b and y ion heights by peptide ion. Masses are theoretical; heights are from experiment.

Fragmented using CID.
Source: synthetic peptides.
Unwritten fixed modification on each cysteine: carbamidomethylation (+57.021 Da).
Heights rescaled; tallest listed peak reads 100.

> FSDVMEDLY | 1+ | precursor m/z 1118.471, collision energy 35
449.203 2 b_4
539.235 1 y_4
580.244 5 b_5
670.275 5 y_5
709.286 10 b_6
769.344 1 y_6
824.313 21 b_7
937.397 100 b_8

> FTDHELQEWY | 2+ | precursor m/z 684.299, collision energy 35
368.160 17 y_2
372.172 2 b_6 2+
436.201 1 b_7 2+
497.203 6 y_3
501.209 7 b_4
502.727 5 y_7 2+
593.762 100 b_9 2+
610.765 2 y_9 2+
625.262 6 y_4
630.252 5 b_5
738.346 2 y_5
743.336 11 b_6
871.394 26 b_7
1000.437 57 b_8
1186.516 12 b_9

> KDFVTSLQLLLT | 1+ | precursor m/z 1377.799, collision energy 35
791.430 5 b_7
919.488 6 b_8
987.608 1 y_9
1032.572 17 b_9
1145.656 54 b_10
1258.741 100 b_11

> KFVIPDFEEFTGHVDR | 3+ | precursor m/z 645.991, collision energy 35
244.665 2 b_4 2+
263.640 2 y_4 2+
276.171 2 b_2
290.146 2 y_2
342.675 2 y_6 2+
375.239 2 b_3
389.214 4 y_3
416.209 4 y_7 2+
480.730 3 y_8 2+
488.323 13 b_4
526.273 5 y_4
545.252 2 y_9 2+
553.282 2 b_9 2+
583.295 12 y_5
618.786 6 y_10 2+
626.816 1 b_10 2+
676.299 2 y_11 2+
677.340 2 b_11 2+
684.342 10 y_6
700.403 4 b_6
724.826 100 y_12 2+
774.380 4 b_13 2+
781.368 26 y_13 2+
823.914 3 b_14 2+
831.411 35 y_7
847.471 4 b_7
881.428 10 b_15 2+
904.436 69 y_15 2+
960.453 5 y_8
976.514 4 b_8
1089.496 2 y_9
1105.556 5 b_9
1236.564 1 y_10
1252.625 1 b_10
1448.644 5 y_12

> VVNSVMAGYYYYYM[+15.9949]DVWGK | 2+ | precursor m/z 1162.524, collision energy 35
390.214 20 y_3
400.219 3 b_4
489.282 6 y_4
499.287 5 b_5
604.309 14 y_5
620.771 3 y_9 2+
630.328 4 b_6
701.365 10 b_7
702.302 5 y_10 2+
751.344 23 y_6
758.387 5 b_8
812.345 2 y_12 2+
847.863 6 y_13 2+
913.384 7 y_14 2+
914.408 44 y_7
921.450 21 b_9
962.918 5 y_15 2+
1006.434 3 y_16 2+
1063.455 8 y_17 2+
1077.471 65 y_8
1084.513 32 b_10
1240.534 65 y_9
1247.577 15 b_11
1403.598 92 y_10
1410.640 16 b_12
1566.661 24 y_11
1573.703 4 b_13
1623.682 100 y_12
1694.720 47 y_13
1720.739 15 b_14
1825.760 50 y_14
1835.766 6 b_15
1924.828 8 y_15
1934.834 21 b_16

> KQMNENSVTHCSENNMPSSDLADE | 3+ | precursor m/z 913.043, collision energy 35
708.803 1 b_12 2+
773.325 6 b_13 2+
830.346 5 b_14 2+
833.352 41 y_8
887.368 11 b_15 2+
931.430 2 b_8
952.888 100 b_16 2+
953.383 30 y_17 2+
964.393 4 y_9
1001.414 3 b_17 2+
1044.930 5 b_18 2+
1078.436 1 y_10
1088.446 5 b_19 2+
1145.960 9 b_20 2+
1192.479 2 y_11
1202.502 17 b_21 2+
1238.020 23 b_22 2+
1295.534 5 b_23 2+